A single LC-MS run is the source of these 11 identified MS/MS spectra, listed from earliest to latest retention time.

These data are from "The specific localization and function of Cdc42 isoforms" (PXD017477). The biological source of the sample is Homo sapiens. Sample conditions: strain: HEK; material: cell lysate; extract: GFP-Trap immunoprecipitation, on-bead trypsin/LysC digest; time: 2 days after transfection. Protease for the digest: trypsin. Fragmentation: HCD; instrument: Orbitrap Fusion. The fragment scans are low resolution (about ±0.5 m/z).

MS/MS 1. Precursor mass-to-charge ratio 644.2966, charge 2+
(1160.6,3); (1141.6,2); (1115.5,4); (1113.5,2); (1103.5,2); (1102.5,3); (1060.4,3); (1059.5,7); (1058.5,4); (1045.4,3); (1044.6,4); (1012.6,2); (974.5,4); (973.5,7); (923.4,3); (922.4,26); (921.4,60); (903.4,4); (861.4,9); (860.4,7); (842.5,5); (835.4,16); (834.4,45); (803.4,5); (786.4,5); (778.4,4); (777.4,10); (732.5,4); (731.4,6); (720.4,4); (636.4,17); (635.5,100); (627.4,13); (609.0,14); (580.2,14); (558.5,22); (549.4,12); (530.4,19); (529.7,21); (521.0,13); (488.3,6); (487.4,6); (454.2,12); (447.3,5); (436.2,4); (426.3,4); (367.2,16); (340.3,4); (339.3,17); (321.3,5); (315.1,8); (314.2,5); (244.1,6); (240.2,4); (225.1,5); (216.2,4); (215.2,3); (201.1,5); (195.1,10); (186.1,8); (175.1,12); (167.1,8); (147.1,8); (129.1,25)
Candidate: ATGHSGGGCISQGR
How sure: 0.90
From protein: Ketosamine-3-kinase (FN3KRP, Q9HA64)
Protein positions: 16-29
Organism: Homo sapiens
Observed mass: 1286.579 Da
Peak identities:
m/z 175.1: y1
m/z 447.3: y4
m/z 720.4: y7
m/z 777.4: y8
m/z 834.4: y9
m/z 921.4: y10
m/z 1058.5: y11
m/z 529.7: y11(2+)
m/z 1115.5: y12
m/z 558.5: y12(2+)
m/z 609.0: y13(2+)
m/z 367.2: b4
m/z 454.2: b5
m/z 1113.5: b13
m/z 903.4: y10-18
m/z 521.0: y11-18(2+)
m/z 549.4: y12-18(2+)
m/z 436.2: b5-18
m/z 339.3: a4
m/z 426.3: a5
m/z 635.5: parent-18(2+)
m/z 778.4: y8 iso1
m/z 835.4: y9 iso1
m/z 922.4: y10 iso1

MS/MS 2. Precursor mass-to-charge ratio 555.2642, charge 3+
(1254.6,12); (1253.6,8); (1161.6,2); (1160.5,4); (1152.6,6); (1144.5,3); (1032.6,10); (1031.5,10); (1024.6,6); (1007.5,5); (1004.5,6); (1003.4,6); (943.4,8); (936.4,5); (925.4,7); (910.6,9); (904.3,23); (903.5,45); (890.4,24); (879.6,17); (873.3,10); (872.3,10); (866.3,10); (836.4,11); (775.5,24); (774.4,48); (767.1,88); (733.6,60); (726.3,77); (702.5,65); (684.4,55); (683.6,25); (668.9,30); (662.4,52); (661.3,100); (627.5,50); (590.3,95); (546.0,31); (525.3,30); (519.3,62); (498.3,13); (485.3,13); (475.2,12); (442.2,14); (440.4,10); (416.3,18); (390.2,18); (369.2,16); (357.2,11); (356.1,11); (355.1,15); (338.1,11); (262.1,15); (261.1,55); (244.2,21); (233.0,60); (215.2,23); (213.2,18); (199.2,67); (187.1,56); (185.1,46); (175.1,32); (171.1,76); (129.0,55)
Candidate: MEENEKELAACQLR
How sure: 0.90
From protein: Kinesin-1 heavy chain (KIF5B, P33176)
Protein positions: 622-635
Organism: Homo sapiens
Observed mass: 1662.771 Da
Peak identities:
m/z 175.1: y1
m/z 416.3: y3
m/z 519.3: y4
m/z 590.3: y5
m/z 661.3: y6
m/z 774.4: y7
m/z 903.5: y8
m/z 1031.5: y9
m/z 1160.5: y10
m/z 702.5: y12(2+)
m/z 767.1: y13(2+)
m/z 261.1: b2
m/z 390.2: b3
m/z 890.4: b7
m/z 1003.4: b8
m/z 872.3: b7-18
m/z 873.3: b7-17
m/z 233.0: a2
m/z 662.4: y6 iso1
m/z 775.5: y7 iso1
m/z 904.3: y8 iso1
m/z 1161.6: y10 iso1

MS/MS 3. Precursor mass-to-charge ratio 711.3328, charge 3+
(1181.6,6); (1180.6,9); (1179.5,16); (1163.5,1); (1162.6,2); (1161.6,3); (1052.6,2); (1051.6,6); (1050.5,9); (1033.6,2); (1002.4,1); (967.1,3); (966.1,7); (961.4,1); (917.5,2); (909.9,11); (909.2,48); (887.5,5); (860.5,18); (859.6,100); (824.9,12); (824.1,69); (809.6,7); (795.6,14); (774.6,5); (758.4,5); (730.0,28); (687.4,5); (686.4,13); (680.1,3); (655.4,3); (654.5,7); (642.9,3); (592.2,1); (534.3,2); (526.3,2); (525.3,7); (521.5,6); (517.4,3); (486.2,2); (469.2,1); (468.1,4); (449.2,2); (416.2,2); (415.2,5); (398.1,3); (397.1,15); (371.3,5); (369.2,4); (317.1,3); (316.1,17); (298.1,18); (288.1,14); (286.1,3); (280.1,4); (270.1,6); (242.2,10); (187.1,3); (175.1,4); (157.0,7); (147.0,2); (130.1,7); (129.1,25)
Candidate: KPVSASGKEMDWAQMACHR
How sure: 0.90
From protein: Nonsense-mediated mRNA decay factor SMG5 (SMG5, Q9UPR3)
Protein positions: 155-173
Organism: Homo sapiens
Observed mass: 2130.977 Da
Peak identities:
m/z 175.1: y1
m/z 415.2: y3
m/z 486.2: y4
m/z 1002.4: y8
m/z 242.2: b5(2+)
m/z 758.4: b14(2+)
m/z 824.1: b15(2+)
m/z 859.6: b16(2+)
m/z 397.1: y3-18
m/z 468.1: y4-18
m/z 469.2: y4-18 iso1

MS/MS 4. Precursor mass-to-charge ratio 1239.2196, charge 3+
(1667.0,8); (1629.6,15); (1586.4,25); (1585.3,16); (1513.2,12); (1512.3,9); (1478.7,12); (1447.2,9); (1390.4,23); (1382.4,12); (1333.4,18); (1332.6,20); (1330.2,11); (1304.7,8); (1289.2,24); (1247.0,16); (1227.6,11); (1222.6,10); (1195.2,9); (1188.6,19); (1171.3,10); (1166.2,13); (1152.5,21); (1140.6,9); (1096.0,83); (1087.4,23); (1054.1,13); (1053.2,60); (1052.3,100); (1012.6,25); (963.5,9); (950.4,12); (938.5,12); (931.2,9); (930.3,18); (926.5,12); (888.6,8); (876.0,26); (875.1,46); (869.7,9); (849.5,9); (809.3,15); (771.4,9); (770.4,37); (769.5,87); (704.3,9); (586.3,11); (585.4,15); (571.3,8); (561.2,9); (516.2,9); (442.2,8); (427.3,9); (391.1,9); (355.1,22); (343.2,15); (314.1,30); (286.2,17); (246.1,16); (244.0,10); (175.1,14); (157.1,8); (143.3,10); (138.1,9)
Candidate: VADSSSFDEDSSDALSPEQPASHESQGSVPSPLEAR
How sure: 0.90
Mass error: -1.0 ppm
From protein: Myocardin-related transcription factor A (MRTFA, Q969V6)
Protein positions: 109-144
Organism: Homo sapiens
Observed mass: 3714.637 Da
Peak identities:
m/z 175.1: y1
m/z 246.1: y2
m/z 585.4: y5
m/z 769.5: y7
m/z 1012.6: y10
m/z 875.1: y17(2+)
m/z 1052.3: y20(2+)
m/z 1096.0: y21(2+)
m/z 1152.5: y22(2+)
m/z 1332.6: y26(2+)
m/z 888.6: y26(3+)
m/z 1585.3: y30(2+)
m/z 286.2: b3
m/z 809.3: b8
m/z 157.1: y1-18
m/z 355.1: b4-18
m/z 442.2: b5-18
m/z 143.3: a2
m/z 938.5: b9 or y9-17
m/z 1140.6: y11 or b11
m/z 1227.6: y12 or b12
m/z 770.4: y7 iso1

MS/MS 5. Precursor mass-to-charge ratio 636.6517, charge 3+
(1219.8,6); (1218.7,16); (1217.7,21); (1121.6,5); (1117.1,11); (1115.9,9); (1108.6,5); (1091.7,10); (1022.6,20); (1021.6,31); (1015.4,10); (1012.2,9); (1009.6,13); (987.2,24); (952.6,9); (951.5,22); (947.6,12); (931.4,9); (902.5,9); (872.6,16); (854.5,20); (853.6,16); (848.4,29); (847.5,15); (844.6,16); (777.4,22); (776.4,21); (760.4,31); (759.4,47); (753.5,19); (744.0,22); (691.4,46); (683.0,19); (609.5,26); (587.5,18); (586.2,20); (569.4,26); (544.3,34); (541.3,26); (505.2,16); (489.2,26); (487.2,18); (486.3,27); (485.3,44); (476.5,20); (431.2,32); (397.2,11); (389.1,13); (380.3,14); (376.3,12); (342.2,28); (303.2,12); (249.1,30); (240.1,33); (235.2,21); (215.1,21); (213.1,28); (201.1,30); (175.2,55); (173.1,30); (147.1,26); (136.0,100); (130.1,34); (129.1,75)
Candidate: DSPDEFPVYVGINEAKK
How sure: 0.90
Mass error: +1.1 ppm
From protein: Histone PARylation factor 1 (HPF1, Q9NWY4)
Protein positions: 134-150
Organism: Homo sapiens
Observed mass: 1906.933 Da
Peak identities:
m/z 147.1: y1
m/z 759.4: y7
m/z 380.3: y7(2+)
m/z 1021.6: y9
m/z 1217.7: y11
m/z 609.5: y11(2+)
m/z 683.0: y12(2+)
m/z 853.6: y15(2+)
m/z 569.4: y15(3+)
m/z 544.3: b5
m/z 691.4: b6
m/z 129.1: y1-18
m/z 397.2: b4-18
m/z 872.6: b16-18(2+)
m/z 175.2: a2
m/z 1121.6: a10
m/z 136.0: imm. Y
m/z 1022.6: y9 iso1
m/z 1218.7: y11 iso1

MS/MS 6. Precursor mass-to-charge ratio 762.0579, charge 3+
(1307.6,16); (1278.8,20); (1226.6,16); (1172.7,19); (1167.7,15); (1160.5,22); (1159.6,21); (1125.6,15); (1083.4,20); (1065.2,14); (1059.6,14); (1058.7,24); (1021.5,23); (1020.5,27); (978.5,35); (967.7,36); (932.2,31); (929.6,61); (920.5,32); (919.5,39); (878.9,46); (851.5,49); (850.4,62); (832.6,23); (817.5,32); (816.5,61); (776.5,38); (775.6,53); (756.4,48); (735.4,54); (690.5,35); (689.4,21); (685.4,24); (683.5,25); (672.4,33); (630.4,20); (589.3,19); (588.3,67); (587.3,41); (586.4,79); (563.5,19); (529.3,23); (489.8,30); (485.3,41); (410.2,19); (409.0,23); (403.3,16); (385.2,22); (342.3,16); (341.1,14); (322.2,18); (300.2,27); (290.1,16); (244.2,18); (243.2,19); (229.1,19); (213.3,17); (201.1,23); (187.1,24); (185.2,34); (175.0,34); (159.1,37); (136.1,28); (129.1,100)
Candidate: LRTAGTICLETFKDFPQMGR
How sure: 0.90
Observed mass: 2283.152 Da
Peak identities:
m/z 175.0: y1
m/z 588.3: y5
m/z 735.4: y6
m/z 850.4: y7
m/z 978.5: y8
m/z 489.8: y8(2+)
m/z 1125.6: y9
m/z 563.5: y9(2+)
m/z 1226.6: y10
m/z 672.4: y18(3+)
m/z 136.1: b2(2+)
m/z 816.5: b8
m/z 409.0: b8(2+)
m/z 929.6: b9
m/z 1058.7: b10
m/z 1159.6: b11
m/z 775.6: b14(2+)
m/z 685.4: a7 or b18(3+)
m/z 756.4: parent-18(3+)
m/z 589.3: y5 iso1
m/z 817.5: b8 iso1
m/z 1059.6: b10 iso1

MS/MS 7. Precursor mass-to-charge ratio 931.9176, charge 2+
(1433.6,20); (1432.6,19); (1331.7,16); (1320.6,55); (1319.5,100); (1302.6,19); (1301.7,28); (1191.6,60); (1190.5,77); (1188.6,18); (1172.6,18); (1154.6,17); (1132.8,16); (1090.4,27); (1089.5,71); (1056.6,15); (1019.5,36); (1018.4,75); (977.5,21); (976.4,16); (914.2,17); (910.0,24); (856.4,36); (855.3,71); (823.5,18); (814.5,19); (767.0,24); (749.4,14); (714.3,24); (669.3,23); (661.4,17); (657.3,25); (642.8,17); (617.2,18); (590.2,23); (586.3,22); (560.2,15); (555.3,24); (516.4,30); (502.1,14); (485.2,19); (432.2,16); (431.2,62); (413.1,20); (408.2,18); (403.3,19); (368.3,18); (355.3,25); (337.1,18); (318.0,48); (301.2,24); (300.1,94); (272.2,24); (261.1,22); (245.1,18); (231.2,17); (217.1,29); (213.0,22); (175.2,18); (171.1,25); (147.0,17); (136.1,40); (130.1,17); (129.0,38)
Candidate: LGEMIETAYGENFACSK
How sure: 0.90
From protein: Threonine synthase-like 1 (THNSL1, Q8IYQ7)
Protein positions: 310-326
Organism: Homo sapiens
Observed mass: 1861.821 Da
Peak identities:
m/z 147.0: y1
m/z 337.1: y3
m/z 408.2: y4
m/z 555.3: y5
m/z 669.3: y6
m/z 855.3: y8
m/z 1018.4: y9
m/z 1089.5: y10
m/z 1190.5: y11
m/z 1319.5: y12
m/z 1432.6: y13
m/z 171.1: b2
m/z 300.1: b3
m/z 431.2: b4
m/z 129.0: y1-18
m/z 217.1: y2-17
m/z 413.1: b4-18
m/z 272.2: a3
m/z 136.1: imm. Y
m/z 432.2: b4 iso1
m/z 856.4: y8 iso1
m/z 1019.5: y9 iso1
m/z 1090.4: y10 iso1
m/z 1191.6: y11 iso1
m/z 1320.6: y12 iso1
m/z 1433.6: y13 iso1

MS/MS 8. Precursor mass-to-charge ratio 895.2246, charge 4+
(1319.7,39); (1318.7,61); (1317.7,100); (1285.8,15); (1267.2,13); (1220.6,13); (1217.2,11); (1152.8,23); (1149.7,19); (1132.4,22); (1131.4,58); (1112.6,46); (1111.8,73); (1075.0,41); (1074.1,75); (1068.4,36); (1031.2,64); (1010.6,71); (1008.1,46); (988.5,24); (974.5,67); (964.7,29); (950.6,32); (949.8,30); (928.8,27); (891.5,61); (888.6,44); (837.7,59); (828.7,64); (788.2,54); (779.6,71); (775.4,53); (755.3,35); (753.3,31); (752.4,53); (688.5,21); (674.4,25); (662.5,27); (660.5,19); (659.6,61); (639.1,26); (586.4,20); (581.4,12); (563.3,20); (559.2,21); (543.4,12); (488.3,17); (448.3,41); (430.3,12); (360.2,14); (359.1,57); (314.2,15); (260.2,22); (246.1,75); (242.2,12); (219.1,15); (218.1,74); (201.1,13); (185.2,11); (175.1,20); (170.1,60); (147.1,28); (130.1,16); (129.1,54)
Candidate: NMLEAVHTIHQHGIVHSDLKPANFLIVDGMLK
How sure: 0.99
Mass error: -0.1 ppm
From protein: Dual specificity protein kinase TTK (TTK, P33981)
Protein positions: 630-661
Organism: Homo sapiens
Observed mass: 3576.869 Da
Peak identities:
m/z 147.1: y1
m/z 260.2: y2
m/z 448.3: y4
m/z 563.3: y5
m/z 662.5: y6
m/z 775.4: y7
m/z 888.6: y8
m/z 1149.7: y10
m/z 1220.6: y11
m/z 1317.7: y12
m/z 837.7: y15(2+)
m/z 949.8: y17(2+)
m/z 1152.8: y21(2+)
m/z 928.8: y25(3+)
m/z 974.5: y26(3+)
m/z 1031.2: y28(3+)
m/z 1074.1: y29(3+)
m/z 1111.8: y30(3+)
m/z 246.1: b2
m/z 359.1: b3
m/z 488.3: b4
m/z 559.2: b5
m/z 1010.6: b18(2+)
m/z 674.4: b18(3+)
m/z 1131.4: b20(2+)
m/z 129.1: y1-18
m/z 242.2: y2-18
m/z 430.3: y4-18
m/z 218.1: a2
m/z 360.2: b3 iso1
m/z 1318.7: y12 iso1

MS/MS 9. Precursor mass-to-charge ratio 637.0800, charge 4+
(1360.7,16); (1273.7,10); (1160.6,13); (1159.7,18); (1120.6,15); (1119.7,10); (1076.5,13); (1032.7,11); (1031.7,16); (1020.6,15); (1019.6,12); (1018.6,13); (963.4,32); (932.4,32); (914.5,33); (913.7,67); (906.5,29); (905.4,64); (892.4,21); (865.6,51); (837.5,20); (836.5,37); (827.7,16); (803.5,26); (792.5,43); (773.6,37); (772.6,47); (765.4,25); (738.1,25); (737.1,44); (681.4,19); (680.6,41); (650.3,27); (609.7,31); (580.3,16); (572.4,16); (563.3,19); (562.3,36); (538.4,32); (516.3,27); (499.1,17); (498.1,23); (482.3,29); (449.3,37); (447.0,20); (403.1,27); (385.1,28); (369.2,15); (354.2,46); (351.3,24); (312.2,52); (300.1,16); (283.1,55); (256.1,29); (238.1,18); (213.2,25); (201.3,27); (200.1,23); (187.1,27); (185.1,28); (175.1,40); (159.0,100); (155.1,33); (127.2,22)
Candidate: ETCSLWPGQALSLQVEQLLHHR
How sure: 0.90
From protein: Spermidine synthase (SRM, P19623)
Protein positions: 23-44
Organism: Homo sapiens
Observed mass: 2544.291 Da
Peak identities:
m/z 175.1: y1
m/z 312.2: y2
m/z 449.3: y3
m/z 562.3: y4
m/z 803.5: y6
m/z 932.4: y7
m/z 1031.7: y8
m/z 1159.7: y9
m/z 580.3: y9(2+)
m/z 680.6: y11(2+)
m/z 737.1: y12(2+)
m/z 772.6: y13(2+)
m/z 836.5: y14(2+)
m/z 913.7: y16(2+)
m/z 609.7: y16(3+)
m/z 1273.7: b12
m/z 914.5: y7-18
m/z 827.7: y14-18(2+)
m/z 213.2: b2-18
m/z 403.1: b4-18
m/z 516.3: y8(2+) or b5-18
m/z 159.0: imm. W
m/z 1032.7: y8 iso1
m/z 1160.6: y9 iso1

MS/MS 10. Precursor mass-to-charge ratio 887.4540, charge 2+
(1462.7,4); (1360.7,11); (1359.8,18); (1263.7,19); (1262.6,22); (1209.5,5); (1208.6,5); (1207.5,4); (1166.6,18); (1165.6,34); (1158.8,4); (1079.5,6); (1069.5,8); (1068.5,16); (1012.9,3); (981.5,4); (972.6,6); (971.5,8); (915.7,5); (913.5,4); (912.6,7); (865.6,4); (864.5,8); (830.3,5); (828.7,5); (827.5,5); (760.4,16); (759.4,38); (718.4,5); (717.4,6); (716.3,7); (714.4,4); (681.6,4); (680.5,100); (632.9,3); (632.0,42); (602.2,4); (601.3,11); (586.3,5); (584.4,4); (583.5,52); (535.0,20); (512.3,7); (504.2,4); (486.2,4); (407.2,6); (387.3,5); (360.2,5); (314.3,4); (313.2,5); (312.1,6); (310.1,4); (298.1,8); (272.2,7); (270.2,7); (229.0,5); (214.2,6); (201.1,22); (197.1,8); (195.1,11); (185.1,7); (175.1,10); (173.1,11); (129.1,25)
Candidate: [+42.0106]-TAPCPPPPPDPQFVLR
How sure: 0.90
From protein: Guanine nucleotide-binding protein subunit beta-like protein 1 (GNB1L, Q9BYB4)
Protein positions: 2-17
Organism: Homo sapiens
Observed mass: 1772.893 Da
Peak identities:
m/z 175.1: y1
m/z 387.3: y3
m/z 759.4: y6
m/z 971.5: y8
m/z 486.2: y8(2+)
m/z 1068.5: y9
m/z 535.0: y9(2+)
m/z 1165.6: y10
m/z 583.5: y10(2+)
m/z 1262.6: y11
m/z 632.0: y11(2+)
m/z 1359.8: y12
m/z 680.5: y12(2+)
m/z 1462.7: y13
m/z 312.1: b3
m/z 512.3: b5
m/z 270.2: y2-18
m/z 197.1: b2-18
m/z 760.4: y6 iso1
m/z 972.6: y8 iso1
m/z 1069.5: y9 iso1
m/z 1166.6: y10 iso1
m/z 1263.7: y11 iso1
m/z 1360.7: y12 iso1

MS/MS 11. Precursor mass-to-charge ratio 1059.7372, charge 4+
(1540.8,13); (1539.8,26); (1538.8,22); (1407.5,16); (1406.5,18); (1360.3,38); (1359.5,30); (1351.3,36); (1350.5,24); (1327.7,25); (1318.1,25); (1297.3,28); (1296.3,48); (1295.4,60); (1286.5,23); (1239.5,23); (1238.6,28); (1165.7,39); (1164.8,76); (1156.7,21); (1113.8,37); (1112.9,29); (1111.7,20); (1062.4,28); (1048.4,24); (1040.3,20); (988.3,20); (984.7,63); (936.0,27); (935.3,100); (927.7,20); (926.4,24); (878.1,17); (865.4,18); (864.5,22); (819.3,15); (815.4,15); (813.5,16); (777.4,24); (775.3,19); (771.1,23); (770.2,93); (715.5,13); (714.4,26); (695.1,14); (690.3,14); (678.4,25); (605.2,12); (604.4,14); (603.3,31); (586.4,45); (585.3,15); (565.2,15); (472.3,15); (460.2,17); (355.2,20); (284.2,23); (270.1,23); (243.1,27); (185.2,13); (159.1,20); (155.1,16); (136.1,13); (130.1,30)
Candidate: ATDPSMSEQDWSAIQNFCEQVNTDPNGPTHAPWLLAHK
How sure: 0.90
From protein: ADP-ribosylation factor-binding protein GGA2 (GGA2, Q9UJY4)
Protein positions: 33-70
Organism: Homo sapiens
Observed mass: 4234.920 Da
Peak identities:
m/z 284.2: y2
m/z 355.2: y3
m/z 864.5: y7
m/z 1327.7: y12
m/z 1538.8: y14
m/z 770.2: y14(2+)
m/z 878.1: y16(2+)
m/z 984.7: y18(2+)
m/z 1048.4: y19(2+)
m/z 1112.9: y20(2+)
m/z 1164.8: y21(2+)
m/z 1295.4: y23(2+)
m/z 1359.5: y24(2+)
m/z 472.3: b5
m/z 603.3: b6
m/z 690.3: b7
m/z 819.3: b8
m/z 1062.4: b10
m/z 1406.5: b13
m/z 130.1: y1-17
m/z 1156.7: y10-17
m/z 155.1: b2-18
m/z 270.1: b3-18
m/z 585.3: b6-18
m/z 935.3: y17(2+) or y8
m/z 159.1: imm. W
m/z 604.4: b6 iso1
m/z 1407.5: b13 iso1
m/z 1539.8: y14 iso1